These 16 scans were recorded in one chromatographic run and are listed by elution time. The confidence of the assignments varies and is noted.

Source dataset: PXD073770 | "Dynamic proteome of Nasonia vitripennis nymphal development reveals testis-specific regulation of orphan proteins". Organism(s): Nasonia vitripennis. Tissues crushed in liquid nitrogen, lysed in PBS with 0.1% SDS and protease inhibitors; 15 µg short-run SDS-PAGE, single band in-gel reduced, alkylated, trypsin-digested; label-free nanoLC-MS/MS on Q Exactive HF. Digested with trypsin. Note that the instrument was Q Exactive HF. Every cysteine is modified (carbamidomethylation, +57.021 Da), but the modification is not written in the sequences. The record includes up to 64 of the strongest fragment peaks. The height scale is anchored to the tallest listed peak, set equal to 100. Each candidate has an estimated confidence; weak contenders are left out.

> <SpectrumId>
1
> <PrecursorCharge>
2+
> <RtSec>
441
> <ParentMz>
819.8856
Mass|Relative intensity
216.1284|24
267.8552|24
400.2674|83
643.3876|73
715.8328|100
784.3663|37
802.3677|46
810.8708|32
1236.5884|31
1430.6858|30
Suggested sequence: AHGHFSDEDKDKPR
How sure: 0.90
Peak annotations: 400.27 y3+ | 643.39 y5+ | 715.83 y12++ | 784.37 y13++ | 810.87 precursor-H2O++ | 1236.59 y10+

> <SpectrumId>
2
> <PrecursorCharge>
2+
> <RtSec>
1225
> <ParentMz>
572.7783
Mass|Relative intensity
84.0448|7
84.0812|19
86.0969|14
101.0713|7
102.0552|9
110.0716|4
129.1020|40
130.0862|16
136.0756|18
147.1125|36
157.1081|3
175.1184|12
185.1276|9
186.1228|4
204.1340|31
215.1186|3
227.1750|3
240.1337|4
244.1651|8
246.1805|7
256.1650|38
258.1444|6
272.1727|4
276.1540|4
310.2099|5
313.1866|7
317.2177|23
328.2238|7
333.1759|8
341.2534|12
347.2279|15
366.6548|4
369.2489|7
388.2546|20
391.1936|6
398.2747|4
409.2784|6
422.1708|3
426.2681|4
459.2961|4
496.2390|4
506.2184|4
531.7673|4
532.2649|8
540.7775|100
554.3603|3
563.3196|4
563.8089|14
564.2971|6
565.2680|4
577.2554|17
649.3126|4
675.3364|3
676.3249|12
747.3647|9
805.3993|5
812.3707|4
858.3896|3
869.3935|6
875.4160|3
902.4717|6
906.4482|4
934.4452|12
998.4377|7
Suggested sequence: RMLM(+15.99)TYGEK
How sure: 0.65
Other contenders: RM(+15.99)LMTYGEK 0.35
Same sequence; the site is what is uncertain.
Peak annotations, taking the likeliest candidate: 84.04 Imm-E-H2O | 84.08 Imm-K-NH3 | 86.10 Imm-L/I | 102.06 Imm-E | 129.10 y1-H2O+ | 130.09 y1-NH3+ | 136.08 Imm-Y | 147.11 y1+ | 258.14 y2-H2O+ | 276.15 y2+ | 333.18 y3+ | 496.24 y4+ | 540.78 precursor-CH4SO++ | 649.31 b5+ | 805.40 b7-CH4SO+ | 812.37 b6+ | 869.39 b7+ | 934.45 b8-CH4SO+ | 998.44 b8+

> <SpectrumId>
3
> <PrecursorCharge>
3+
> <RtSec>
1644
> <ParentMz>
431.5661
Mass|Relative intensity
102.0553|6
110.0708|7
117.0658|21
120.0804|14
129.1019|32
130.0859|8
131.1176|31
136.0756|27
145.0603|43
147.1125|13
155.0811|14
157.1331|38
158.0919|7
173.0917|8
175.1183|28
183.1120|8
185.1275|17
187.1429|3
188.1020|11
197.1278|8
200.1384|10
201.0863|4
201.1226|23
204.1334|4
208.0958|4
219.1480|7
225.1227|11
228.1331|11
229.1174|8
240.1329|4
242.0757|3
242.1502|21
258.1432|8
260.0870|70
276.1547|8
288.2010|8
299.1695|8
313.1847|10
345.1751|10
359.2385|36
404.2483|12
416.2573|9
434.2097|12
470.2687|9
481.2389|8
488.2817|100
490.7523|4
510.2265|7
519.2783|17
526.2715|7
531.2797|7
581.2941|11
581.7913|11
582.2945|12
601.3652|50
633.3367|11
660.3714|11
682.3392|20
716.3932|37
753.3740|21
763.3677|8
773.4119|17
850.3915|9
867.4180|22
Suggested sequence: LQALNAYDKEK
How sure: 0.99
Peak annotations: 102.06 Imm-E | 129.10 y1-H2O+ | 130.09 y1-NH3+ | 136.08 Imm-Y | 147.11 y1+ | 225.12 b2-NH3+ | 242.15 b2+ | 258.14 y2-H2O+ | 276.15 y2+ | 299.17 internal-ALN | 313.18 b3+ | 404.25 y3+ | 434.21 y7++ | 490.75 y8++ | 519.28 y4+ | 526.27 y9++ | 581.29 y10-H2O++ | 581.79 y10-NH3++ | 582.29 y10-NH3++ 13C | 682.34 y5+ | 753.37 y6+ | 850.39 y7-NH3+ | 867.42 y7+

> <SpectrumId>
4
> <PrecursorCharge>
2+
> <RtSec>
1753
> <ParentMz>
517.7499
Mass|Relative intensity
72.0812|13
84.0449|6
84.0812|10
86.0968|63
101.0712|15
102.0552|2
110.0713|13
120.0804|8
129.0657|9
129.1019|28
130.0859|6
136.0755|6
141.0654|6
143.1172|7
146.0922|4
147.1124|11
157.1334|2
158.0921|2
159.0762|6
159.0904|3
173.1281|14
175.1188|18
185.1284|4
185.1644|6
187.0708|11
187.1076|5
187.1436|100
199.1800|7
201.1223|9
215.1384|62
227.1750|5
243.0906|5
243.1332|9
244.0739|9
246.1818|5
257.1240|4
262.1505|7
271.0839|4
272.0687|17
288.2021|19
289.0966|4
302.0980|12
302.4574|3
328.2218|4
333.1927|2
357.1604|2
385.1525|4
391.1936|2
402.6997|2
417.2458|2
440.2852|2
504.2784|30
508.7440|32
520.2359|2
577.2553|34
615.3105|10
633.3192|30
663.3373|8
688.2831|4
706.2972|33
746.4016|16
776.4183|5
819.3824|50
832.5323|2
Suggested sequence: QCIESEIR
How sure: 0.99
Peak annotations: 84.04 Imm-E-H2O | 86.10 Imm-L/I | 101.07 a1+ | 102.06 Imm-E | 158.09 y1-NH3+ | 175.12 y1+ | 271.08 b2-H2O+ | 272.07 b2-NH3+ | 288.20 y2+ | 289.10 b2+ | 385.15 b3-NH3+ | 417.25 y3+ | 504.28 y4+ | 508.74 precursor-H2O++ | 615.31 y5-H2O+ | 633.32 y5+ | 746.40 y6+
Likely co-fragmented peptide: TLLEGEESR, 2+, precursor 517.26. Ions: 215.14 b2+ | 262.15 y2+ | 328.22 b3+ | 391.19 y3+ | 520.24 y4+ | 577.26 y5+ | 706.30 y6+ | 819.38 y7+

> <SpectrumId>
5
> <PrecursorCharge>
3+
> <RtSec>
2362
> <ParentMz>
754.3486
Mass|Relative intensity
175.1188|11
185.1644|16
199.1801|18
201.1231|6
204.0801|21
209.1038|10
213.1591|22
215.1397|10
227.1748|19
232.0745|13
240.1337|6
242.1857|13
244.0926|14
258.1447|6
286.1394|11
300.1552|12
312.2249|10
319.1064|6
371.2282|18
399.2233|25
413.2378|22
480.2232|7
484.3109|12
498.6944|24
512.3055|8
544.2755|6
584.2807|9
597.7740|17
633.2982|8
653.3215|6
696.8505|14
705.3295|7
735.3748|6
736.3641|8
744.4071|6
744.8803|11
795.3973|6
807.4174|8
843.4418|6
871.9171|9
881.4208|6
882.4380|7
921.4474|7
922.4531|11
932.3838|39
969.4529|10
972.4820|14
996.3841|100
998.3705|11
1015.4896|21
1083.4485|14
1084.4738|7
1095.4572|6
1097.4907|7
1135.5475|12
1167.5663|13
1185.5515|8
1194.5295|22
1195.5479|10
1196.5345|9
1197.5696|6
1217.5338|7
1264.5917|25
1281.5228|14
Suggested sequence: CASTVEDKDFSVDKEFQQK
How sure: 0.90
Peak annotations: 204.08 a2+ | 232.07 b2+ | 258.14 y2-NH3+ | 319.11 b3+ | 871.92 y14++ | 921.45 y15++ | 922.45 y7+ | 1015.49 y17++

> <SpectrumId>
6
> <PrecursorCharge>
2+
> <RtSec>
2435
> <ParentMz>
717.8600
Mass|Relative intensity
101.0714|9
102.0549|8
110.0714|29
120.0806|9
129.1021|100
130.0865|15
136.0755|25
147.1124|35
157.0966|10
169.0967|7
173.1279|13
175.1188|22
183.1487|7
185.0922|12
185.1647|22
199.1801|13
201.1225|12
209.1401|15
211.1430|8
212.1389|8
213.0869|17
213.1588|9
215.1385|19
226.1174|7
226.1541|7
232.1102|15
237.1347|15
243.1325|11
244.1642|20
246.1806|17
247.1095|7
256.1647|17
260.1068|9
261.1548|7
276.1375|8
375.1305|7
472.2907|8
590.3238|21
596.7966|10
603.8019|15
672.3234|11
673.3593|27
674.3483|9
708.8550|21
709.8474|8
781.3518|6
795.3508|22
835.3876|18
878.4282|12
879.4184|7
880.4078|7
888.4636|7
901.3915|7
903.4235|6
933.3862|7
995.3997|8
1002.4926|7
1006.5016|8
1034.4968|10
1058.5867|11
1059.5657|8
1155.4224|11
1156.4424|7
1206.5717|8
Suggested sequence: ELADKDAMLSDVK
How sure: 0.90
Peak annotations: 102.05 a1+ | 129.10 y1-H2O+ | 130.09 y1-NH3+ | 147.11 y1+ | 215.14 a2+ | 243.13 b2+ | 246.18 y2+ | 596.80 y11++ | 672.32 b6+ | 674.35 y6-H2O+ | 708.86 precursor-H2O++ | 878.43 y8+

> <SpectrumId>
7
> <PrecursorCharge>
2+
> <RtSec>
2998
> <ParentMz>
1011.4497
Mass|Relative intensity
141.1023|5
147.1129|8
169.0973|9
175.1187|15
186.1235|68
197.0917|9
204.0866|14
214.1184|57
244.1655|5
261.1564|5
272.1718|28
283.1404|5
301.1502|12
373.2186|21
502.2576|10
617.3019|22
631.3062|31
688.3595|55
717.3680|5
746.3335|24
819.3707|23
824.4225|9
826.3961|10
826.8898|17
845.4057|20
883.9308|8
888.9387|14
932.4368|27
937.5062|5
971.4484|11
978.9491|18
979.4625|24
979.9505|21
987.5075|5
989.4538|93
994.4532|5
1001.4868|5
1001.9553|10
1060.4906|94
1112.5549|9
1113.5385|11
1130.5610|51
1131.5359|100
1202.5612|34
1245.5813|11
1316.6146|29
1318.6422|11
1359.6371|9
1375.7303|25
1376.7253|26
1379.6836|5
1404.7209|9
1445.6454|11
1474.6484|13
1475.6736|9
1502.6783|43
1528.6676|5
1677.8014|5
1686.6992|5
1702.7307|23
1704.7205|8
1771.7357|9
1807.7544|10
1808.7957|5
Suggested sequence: MSESLDNDPTLMAGGGGQNK
How sure: 0.90
Peak annotations: 147.11 y1+ | 261.16 y2+ | 617.30 y7+ | 819.37 y9+ | 1112.55 y12-H2O+ | 1113.54 y12-NH3+ | 1130.56 y12+ | 1245.58 y13+ | 1359.64 y14+ | 1474.65 y15+

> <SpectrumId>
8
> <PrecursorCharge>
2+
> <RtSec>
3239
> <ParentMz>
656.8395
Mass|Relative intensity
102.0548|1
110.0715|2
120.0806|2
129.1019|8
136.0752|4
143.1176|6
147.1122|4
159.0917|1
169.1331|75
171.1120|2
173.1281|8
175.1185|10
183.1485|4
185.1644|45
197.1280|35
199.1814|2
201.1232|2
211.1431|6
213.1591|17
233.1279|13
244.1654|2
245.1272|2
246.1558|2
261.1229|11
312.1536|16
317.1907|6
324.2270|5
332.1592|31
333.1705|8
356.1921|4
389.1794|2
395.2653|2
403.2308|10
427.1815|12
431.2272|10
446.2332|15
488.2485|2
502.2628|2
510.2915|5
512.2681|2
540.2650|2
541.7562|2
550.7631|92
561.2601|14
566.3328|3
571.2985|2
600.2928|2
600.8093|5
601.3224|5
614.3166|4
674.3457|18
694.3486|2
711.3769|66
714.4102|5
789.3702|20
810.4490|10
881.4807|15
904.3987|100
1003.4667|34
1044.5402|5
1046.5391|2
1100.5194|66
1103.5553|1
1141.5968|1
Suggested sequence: IVPVDDLDEAAR
How sure: 0.99
Peak annotations: 102.05 Imm-E | 169.13 internal-VP-CO | 175.12 y1+ | 185.16 a2+ | 197.13 internal-VP | 213.16 b2+ | 246.16 y2+ | 312.15 internal-PVD | 317.19 y3+ | 427.18 internal-PVDD | 446.23 y4+ | 540.27 internal-PVDDL | 541.76 y10-H2O++ | 550.76 y10++ | 561.26 y5+ | 600.29 y11++ | 674.35 y6+ | 789.37 y7+ | 904.40 y8+ | 1003.47 y9+ | 1100.52 y10+

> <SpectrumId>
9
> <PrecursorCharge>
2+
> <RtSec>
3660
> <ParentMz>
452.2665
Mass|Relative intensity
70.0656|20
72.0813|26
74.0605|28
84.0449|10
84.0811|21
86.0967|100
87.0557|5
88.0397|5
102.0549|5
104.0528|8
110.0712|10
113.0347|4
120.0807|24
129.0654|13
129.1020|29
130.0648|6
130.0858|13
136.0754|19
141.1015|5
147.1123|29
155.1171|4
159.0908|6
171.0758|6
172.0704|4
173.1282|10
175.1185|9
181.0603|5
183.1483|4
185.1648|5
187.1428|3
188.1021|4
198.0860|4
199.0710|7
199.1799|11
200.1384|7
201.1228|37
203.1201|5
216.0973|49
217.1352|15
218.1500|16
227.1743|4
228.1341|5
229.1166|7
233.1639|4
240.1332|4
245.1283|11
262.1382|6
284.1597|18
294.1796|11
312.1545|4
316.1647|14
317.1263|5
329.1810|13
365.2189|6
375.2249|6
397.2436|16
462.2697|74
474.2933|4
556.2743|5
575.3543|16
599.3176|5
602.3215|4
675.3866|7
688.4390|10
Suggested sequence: TNLLPFAK
How sure: 0.99
Peak annotations: 70.07 Imm-P | 74.06 a1+ | 84.08 Imm-K-NH3 | 86.10 Imm-L/I | 87.06 Imm-N | 120.08 Imm-F | 129.10 y1-H2O+ | 130.09 y1-NH3+ | 147.11 y1+ | 188.10 a2+ | 198.09 b2-H2O+ | 199.07 b2-NH3+ | 199.18 internal-LL-CO | 200.14 y2-H2O+ | 201.12 y2-NH3+ | 216.10 b2+ | 217.14 internal-PF-CO | 218.15 y2+ | 227.17 internal-LL | 228.13 internal-NL | 245.13 internal-PF | 312.15 b3-NH3+ | 316.16 internal-PFA | 329.18 b3+ | 365.22 y3+ | 462.27 y4+ | 575.35 y5+ | 688.44 y6+

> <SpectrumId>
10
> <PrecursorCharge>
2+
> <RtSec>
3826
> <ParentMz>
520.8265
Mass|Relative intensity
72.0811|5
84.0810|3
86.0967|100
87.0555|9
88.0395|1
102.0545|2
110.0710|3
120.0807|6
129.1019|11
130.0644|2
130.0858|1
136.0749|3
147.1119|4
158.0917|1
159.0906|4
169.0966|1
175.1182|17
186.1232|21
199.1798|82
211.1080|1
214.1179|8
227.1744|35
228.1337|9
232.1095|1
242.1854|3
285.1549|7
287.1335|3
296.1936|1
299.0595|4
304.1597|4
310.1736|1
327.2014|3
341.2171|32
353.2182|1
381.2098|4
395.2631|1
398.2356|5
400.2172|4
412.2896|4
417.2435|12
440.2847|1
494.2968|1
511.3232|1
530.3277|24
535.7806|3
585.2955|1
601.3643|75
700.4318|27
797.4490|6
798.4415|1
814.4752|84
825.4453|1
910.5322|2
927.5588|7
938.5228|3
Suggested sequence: LLNVAIIER
How sure: 0.99
Peak annotations: 72.08 Imm-V | 86.10 Imm-L/I | 87.06 Imm-N | 102.05 Imm-E | 158.09 y1-NH3+ | 175.12 y1+ | 186.12 internal-NV-CO | 199.18 a2+ | 214.12 internal-NV | 227.17 b2+ | 228.13 internal-LN | 285.15 internal-NVA | 287.13 y2-NH3+ | 304.16 y2+ | 327.20 internal-LNV | 341.22 b3+ | 398.24 internal-LNVA | 400.22 y3-NH3+ | 412.29 a4+ | 417.24 y3+ | 440.28 b4+ | 494.30 b5-NH3+ | 511.32 b5+ | 530.33 y4+ | 601.36 y5+ | 700.43 y6+ | 797.45 y7-NH3+ | 814.48 y7+ | 910.53 y8-NH3+ | 927.56 y8+

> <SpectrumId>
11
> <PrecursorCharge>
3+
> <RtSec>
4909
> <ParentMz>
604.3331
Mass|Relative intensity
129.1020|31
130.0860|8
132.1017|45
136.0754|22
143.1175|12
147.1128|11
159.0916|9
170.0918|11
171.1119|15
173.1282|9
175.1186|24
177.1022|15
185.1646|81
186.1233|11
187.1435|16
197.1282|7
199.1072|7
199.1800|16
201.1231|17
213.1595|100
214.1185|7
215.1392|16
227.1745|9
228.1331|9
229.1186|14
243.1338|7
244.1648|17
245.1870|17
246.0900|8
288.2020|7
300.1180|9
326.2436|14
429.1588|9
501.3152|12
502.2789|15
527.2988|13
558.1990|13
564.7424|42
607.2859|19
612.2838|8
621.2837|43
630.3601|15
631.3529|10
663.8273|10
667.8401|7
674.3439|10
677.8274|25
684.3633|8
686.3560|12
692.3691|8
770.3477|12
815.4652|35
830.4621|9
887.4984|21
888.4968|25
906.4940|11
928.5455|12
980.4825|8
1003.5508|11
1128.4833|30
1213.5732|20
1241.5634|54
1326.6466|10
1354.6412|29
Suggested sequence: VILPSDEELGDREIII
How sure: 0.90
Peak annotations: 132.10 y1+ | 185.16 a2+ | 213.16 b2+ | 227.17 y2-H2O+ | 245.19 y2+ | 300.12 internal-PSD | 326.24 b3+ | 429.16 internal-PSDE | 815.47 y7+ | 928.55 y8+

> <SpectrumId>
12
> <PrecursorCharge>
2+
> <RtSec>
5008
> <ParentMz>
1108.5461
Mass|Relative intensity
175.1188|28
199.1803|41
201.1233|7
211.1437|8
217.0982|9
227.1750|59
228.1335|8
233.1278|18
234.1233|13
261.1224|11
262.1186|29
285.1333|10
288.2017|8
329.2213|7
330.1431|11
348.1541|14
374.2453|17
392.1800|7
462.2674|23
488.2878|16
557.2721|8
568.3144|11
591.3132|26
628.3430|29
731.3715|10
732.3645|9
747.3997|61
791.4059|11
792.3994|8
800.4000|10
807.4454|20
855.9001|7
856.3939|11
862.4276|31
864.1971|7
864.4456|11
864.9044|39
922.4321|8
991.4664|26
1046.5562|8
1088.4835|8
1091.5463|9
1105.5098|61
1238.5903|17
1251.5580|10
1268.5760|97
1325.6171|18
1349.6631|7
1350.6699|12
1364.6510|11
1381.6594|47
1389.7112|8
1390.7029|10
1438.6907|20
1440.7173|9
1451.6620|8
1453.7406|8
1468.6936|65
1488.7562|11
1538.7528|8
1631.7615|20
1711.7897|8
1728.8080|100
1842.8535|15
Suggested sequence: LLFNPYSLYNEDGVESSIR
How sure: 0.99
Peak annotations: 175.12 y1+ | 199.18 a2+ | 201.12 internal-SL | 227.18 b2+ | 233.13 internal-PY-CO | 234.12 internal-FN-CO | 261.12 internal-PY | 262.12 internal-FN | 288.20 y2+ | 330.14 internal-PYS-H2O | 348.15 internal-PYS | 374.25 b3+ | 462.27 y4+ | 488.29 b4+ | 568.31 b5-NH3+ | 591.31 y5+ | 731.37 b6-NH3+ | 747.40 y7+ | 855.90 y15-H2O++ | 856.39 y15-NH3++ | 862.43 y8+ | 864.90 y15++ | 991.47 y9+ | 1088.48 y10-NH3+ | 1105.51 y10+ | 1251.56 y11-NH3+ | 1268.58 y11+ | 1381.66 y12+ | 1468.69 y13+ | 1631.76 y14+ | 1711.79 y15-NH3+ | 1728.81 y15+ | 1842.85 y16+

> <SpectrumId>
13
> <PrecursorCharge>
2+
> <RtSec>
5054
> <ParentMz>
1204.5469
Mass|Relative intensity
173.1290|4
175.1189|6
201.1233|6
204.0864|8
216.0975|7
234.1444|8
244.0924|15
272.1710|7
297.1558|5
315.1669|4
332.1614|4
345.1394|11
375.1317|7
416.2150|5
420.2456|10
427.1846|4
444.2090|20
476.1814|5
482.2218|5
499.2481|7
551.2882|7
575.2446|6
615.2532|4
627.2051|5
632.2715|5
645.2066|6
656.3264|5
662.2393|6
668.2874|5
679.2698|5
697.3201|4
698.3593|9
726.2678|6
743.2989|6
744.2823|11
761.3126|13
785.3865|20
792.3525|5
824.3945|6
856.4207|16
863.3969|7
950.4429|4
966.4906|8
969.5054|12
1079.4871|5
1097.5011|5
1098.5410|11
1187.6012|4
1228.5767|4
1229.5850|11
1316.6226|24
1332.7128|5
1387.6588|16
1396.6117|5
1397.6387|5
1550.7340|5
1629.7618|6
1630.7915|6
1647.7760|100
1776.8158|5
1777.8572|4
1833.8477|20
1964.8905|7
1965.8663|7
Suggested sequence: VTNEMGEPYASMELASFMSVSK
How sure: 0.99
Peak annotations: 173.13 a2+ | 201.12 b2+ | 216.10 internal-TN | 234.14 y2+ | 244.09 internal-NE | 297.16 b3-H2O+ | 315.17 b3+ | 332.16 internal-PYA | 345.14 internal-TNE | 375.13 internal-NEM | 416.22 a4+ | 420.25 y4+ | 427.18 b4-NH3+ | 444.21 b4+ | 476.18 internal-TNEM | 551.29 y5+ | 575.24 b5+ | 632.27 b6+ | 698.36 y6+ | 743.30 b7-H2O+ | 744.28 b7-NH3+ | 761.31 b7+ | 785.39 y7+ | 824.39 y15++ | 856.42 y8+ | 969.51 y9+ | 1098.54 y10+ | 1229.59 y11+ | 1316.62 y12+ | 1387.66 y13+ | 1550.73 y14+ | 1629.76 y15-H2O+ | 1647.78 y15+ | 1776.82 y16+ | 1833.85 y17+ | 1964.89 y18+

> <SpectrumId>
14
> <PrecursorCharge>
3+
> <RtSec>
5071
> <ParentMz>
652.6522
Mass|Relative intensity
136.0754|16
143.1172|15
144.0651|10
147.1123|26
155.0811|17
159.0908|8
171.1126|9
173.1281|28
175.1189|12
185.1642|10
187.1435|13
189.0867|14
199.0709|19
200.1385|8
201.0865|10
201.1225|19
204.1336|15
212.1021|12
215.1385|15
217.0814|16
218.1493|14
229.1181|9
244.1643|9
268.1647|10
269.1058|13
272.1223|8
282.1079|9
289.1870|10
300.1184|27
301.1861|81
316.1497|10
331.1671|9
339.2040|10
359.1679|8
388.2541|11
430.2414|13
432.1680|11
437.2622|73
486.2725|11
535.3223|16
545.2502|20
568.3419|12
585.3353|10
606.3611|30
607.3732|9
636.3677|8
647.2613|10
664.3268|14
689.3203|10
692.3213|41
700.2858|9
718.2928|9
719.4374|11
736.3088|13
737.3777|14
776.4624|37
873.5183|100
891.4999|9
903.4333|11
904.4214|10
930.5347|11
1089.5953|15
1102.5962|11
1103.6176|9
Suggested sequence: DTTFAEAMSEPGLAFVAAK
How sure: 0.99
Peak annotations: 143.12 internal-GL-CO | 147.11 y1+ | 155.08 internal-PG | 171.11 internal-GL | 189.09 a2+ | 199.07 b2-H2O+ | 200.14 y2-H2O+ | 201.09 internal-AE | 201.12 y2-NH3+ | 217.08 b2+ | 218.15 y2+ | 268.16 y5++ | 272.12 internal-AEA | 289.19 y3+ | 300.12 b3-H2O+ | 339.20 internal-PGLA | 388.25 y4+ | 437.26 y9++ | 486.27 internal-PGLAF | 535.32 y5+ | 585.34 internal-PGLAFV | 606.36 y6+ | 647.26 b6-H2O+ | 719.44 y7+ | 736.31 b7+ | 737.38 y15-H2O++ | 776.46 y8+ | 873.52 y9+ | 1089.60 y11+

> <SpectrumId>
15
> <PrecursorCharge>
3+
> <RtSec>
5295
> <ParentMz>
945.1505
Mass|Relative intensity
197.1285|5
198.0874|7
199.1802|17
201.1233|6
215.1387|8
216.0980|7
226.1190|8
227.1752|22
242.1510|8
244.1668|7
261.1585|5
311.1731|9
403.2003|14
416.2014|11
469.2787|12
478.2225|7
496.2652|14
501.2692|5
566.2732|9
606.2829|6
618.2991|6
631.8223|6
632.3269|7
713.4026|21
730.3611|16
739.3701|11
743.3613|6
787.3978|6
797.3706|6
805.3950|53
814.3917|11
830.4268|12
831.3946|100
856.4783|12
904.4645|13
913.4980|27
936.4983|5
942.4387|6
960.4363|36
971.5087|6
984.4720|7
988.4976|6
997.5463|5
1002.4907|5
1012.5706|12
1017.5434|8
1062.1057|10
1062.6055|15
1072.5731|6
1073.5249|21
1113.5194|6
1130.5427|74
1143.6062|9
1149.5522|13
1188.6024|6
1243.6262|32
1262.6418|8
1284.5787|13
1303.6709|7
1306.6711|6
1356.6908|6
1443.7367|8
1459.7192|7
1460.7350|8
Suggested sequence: LTSQANQASTFIQSLLGLEPQQSSER
How sure: 0.99
Peak annotations: 197.13 b2-H2O+ | 198.09 internal-SQ-H2O | 199.18 internal-LL-CO | 201.12 internal-SL | 215.14 b2+ | 216.10 internal-SQ | 226.12 internal-PQ | 227.18 internal-LL | 242.15 internal-IQ | 261.16 internal-FI | 416.20 y7++ | 478.22 y4+ | 501.27 b5+ | 606.28 y5+ | 743.36 b7+ | 797.37 b8-NH3+ | 814.39 b8+ | 831.39 y7+ | 942.44 y8-H2O+ | 960.44 y8+ | 984.47 b10-H2O+ | 1002.49 b10+ | 1073.52 y9+ | 1113.52 y10-NH3+ | 1130.54 y10+ | 1149.55 b11+ | 1243.63 y11+ | 1262.64 b12+ | 1356.69 y12+ | 1443.74 y13+ | 1459.72 b14-H2O+ | 1460.74 b14-H2O+ 13C

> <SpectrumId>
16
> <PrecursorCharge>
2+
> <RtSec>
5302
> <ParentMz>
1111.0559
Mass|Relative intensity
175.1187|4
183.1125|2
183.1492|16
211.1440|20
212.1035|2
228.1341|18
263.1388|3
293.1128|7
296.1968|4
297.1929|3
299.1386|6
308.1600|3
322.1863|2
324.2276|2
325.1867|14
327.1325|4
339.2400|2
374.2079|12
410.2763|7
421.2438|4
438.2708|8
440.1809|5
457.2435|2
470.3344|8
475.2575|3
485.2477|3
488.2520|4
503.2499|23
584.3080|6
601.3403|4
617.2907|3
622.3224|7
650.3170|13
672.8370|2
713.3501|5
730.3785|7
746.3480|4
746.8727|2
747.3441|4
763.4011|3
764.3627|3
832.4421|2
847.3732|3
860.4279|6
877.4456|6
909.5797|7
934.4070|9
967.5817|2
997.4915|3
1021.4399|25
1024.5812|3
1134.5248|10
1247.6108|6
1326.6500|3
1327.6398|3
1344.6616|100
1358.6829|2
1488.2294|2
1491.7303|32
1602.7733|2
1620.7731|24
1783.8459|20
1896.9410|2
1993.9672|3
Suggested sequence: LNPLYEFPLLSSTCTYFR
How sure: 0.98
Peak annotations: 175.12 y1+ | 183.15 internal-PL-CO | 211.14 internal-PL | 212.10 internal-NP | 228.13 b2+ | 293.11 internal-YE | 297.19 a3+ | 308.16 b3-NH3+ | 322.19 y2+ | 324.23 internal-PLL | 325.19 b3+ | 374.21 internal-PLY | 410.28 a4+ | 421.24 b4-NH3+ | 438.27 b4+ | 440.18 internal-YEF | 485.25 y3+ | 488.25 internal-NPLY | 503.25 internal-PLYE | 584.31 b5-NH3+ | 601.34 b5+ | 650.32 internal-PLYEF | 672.84 y11++ | 713.35 b6-NH3+ | 730.38 b6+ | 847.37 y6+ | 860.43 b7-NH3+ | 877.45 b7+ | 934.41 y7+ | 997.49 y16++ | 1021.44 y8+ | 1134.52 y9+ | 1247.61 y10+ | 1326.65 y11-H2O+ | 1327.64 y11-NH3+ | 1344.66 y11+ | 1491.73 y12+ | 1602.77 y13-H2O+ | 1620.77 y13+ | 1783.85 y14+ | 1993.97 y16+